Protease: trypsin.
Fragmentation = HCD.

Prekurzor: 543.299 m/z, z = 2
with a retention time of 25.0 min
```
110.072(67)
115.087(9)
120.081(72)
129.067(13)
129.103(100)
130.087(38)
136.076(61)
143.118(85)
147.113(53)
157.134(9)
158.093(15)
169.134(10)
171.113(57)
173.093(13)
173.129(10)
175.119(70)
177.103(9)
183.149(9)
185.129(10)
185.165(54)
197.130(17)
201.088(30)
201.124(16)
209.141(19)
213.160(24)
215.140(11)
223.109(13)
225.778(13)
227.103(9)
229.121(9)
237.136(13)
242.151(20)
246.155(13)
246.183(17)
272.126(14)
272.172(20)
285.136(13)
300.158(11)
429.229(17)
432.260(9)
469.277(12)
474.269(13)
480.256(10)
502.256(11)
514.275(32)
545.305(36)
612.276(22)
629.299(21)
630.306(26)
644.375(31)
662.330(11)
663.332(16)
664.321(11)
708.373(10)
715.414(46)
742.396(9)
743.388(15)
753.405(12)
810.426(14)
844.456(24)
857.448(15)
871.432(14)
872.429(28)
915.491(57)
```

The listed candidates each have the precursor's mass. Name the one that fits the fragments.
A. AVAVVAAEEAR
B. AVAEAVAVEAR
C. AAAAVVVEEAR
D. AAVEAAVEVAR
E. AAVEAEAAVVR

B (AVAEAVAVEAR). The matched b and y ions number 6 for A, 10 for B, 2 for C, 7 for D and 5 for E.

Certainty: 99%
Labelled peaks: a(2) at 143.118, y(1)-NH3 at 158.093, b(2) at 171.113, y(1) at 175.119, b(3) at 242.151, y(2) at 246.155, int AEA at 272.126, int VAE at 300.158, y(4) at 474.269, y(5) at 545.305, y(6) at 644.375, y(7) at 715.414, y(8) at 844.456, y(9) at 915.491